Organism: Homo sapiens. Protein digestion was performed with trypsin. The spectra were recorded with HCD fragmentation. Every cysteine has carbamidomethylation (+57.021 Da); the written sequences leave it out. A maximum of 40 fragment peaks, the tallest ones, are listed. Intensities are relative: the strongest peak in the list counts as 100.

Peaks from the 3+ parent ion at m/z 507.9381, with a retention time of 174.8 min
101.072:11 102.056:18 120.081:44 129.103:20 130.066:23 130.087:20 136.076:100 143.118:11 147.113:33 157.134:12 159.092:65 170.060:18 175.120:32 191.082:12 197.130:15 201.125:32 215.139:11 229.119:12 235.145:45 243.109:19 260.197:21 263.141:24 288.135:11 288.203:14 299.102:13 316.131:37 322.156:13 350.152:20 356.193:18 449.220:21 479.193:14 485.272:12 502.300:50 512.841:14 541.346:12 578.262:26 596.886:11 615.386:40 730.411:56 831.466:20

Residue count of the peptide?
12 amino acid residues.

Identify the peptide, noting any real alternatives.
1. VYWELTDLNQIK: 99%

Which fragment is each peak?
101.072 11 immonium Q
102.056 18 immonium E
120.081 44 ?
129.103 20 y1-H2O
130.066 23 ?
130.087 20 y1-NH3
136.076 100 immonium Y
143.118 11 ?
147.113 33 y1
157.134 12 ?
159.092 65 immonium W
170.060 18 ?
175.120 32 ?
191.082 12 ?
197.130 15 int LT-H2O
201.125 32 int DL-CO
215.139 11 int LT
229.119 12 int DL
235.145 45 a2
243.109 19 int NQ
260.197 21 y2
263.141 24 b2
288.135 11 int WE-CO
288.203 14 ?
299.102 13 ?
316.131 37 int WE
322.156 13 int YW-CO
350.152 20 int YW
356.193 18 int LNQ
449.220 21 b3
479.193 14 int YWE
485.272 12 y4-NH3
502.300 50 y4
512.841 14 ?
541.346 12 ?
578.262 26 b4
596.886 11 ?
615.386 40 y5
730.411 56 y6
831.466 20 y7

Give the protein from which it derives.
T-cell immunomodulatory protein (ITFG1, Q8TB96), residues 383 to 394.

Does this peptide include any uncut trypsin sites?
None present.

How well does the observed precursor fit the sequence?
We calculate m/z 507.9364, so the error is +3.3 ppm.